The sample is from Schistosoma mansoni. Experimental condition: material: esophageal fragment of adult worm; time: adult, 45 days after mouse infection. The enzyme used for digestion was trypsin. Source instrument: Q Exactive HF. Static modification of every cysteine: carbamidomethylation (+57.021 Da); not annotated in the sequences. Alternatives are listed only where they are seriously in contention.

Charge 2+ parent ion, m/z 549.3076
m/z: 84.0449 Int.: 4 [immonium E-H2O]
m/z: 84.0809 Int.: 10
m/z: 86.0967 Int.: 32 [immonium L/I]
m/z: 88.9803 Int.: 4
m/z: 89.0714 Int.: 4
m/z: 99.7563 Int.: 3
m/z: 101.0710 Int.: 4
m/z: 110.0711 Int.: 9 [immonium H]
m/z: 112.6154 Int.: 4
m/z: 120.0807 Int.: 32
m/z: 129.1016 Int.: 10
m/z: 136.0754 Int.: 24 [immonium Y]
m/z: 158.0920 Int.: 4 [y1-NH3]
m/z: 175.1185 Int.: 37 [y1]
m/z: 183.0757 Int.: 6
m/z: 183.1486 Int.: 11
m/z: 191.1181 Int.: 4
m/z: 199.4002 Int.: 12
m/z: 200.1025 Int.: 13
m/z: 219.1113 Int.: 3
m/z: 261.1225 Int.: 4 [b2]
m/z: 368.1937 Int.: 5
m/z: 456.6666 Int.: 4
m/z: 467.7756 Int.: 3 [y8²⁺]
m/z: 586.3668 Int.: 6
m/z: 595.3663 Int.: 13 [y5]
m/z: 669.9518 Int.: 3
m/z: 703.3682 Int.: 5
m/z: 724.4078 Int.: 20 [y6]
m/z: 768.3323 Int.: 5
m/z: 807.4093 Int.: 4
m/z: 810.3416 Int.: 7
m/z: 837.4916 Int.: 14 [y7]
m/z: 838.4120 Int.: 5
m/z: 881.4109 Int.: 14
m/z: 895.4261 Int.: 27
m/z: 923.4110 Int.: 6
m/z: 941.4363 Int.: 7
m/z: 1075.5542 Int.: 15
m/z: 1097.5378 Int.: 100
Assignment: YPIEHGIIR (firm)
Precursor error: -2.1 ppm
Protein: Actin, putative (G4LW08)
Organism: Schistosoma mansoni